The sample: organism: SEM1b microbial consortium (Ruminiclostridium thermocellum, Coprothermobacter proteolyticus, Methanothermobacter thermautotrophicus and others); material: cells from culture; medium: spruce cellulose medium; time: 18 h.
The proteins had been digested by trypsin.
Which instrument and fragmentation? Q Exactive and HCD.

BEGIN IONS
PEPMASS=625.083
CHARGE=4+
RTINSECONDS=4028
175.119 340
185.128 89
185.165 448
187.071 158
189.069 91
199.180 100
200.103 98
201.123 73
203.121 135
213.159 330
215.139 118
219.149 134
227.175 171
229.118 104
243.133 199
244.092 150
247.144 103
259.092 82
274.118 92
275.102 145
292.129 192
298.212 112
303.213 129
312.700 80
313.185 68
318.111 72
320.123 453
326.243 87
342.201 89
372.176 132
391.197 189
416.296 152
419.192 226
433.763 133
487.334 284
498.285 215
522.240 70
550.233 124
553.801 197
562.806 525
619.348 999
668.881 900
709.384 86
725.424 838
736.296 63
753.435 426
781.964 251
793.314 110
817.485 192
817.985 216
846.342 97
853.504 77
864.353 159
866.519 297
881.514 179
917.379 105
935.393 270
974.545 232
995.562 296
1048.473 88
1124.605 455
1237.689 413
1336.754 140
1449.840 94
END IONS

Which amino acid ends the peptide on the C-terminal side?
Arginine, R.

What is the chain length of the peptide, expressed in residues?
23 residues.

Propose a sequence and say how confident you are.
{"N(+0.98)GFVMGEGAAILVLEELEHALKR": "near certain, 98%"}

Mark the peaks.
{"175.119": "y1", "303.213": "y2", "416.296": "y3", "487.334": "y4", "312.700": "y5 2+", "753.435": "y6", "866.519": "y7", "433.763": "y7 2+", "995.562": "y8", "498.285": "y8 2+", "1124.605": "y9", "562.806": "y9 2+", "1237.689": "y10", "619.348": "y10 2+", "1336.754": "y11", "668.881": "y11 2+", "1449.840": "y12", "725.424": "y12 2+", "781.964": "y13 2+", "817.485": "y14 2+", "881.514": "y16 2+", "974.545": "y18 2+", "320.123": "b3", "419.192": "b4", "550.233": "b5", "736.296": "b7", "793.314": "b8", "864.353": "b9", "935.393": "b10", "1048.473": "b11", "553.801": "y9-H2O 2+", "846.342": "b9-H2O", "917.379": "b10-H2O", "292.129": "a3", "391.197": "a4", "522.240": "a5", "185.128": "internal-AI", "185.165": "internal-LV-CO", "187.071": "internal-GE", "189.069": "internal-MG", "199.180": "internal-IL-CO", "200.103": "internal-GAA", "213.159": "internal-LV", "215.139": "internal-LE-CO", "219.149": "internal-FV-CO", "227.175": "internal-IL", "243.133": "internal-LE", "244.092": "internal-GEG", "247.144": "internal-FV", "259.092": "internal-EE", "298.212": "internal-AIL", "313.185": "internal-GAAI", "318.111": "internal-MGE", "326.243": "internal-ILV", "342.201": "internal-VLE", "372.176": "internal-LEE", "817.985": "y14 2+ 13C"}

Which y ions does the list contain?
y1, y2, y3, y4, y5, y6, y7, y8, y9, y10, y11, y12, y13, y14, y16 and y18.

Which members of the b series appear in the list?
b3, b4, b5, b7, b8, b9, b10 and b11.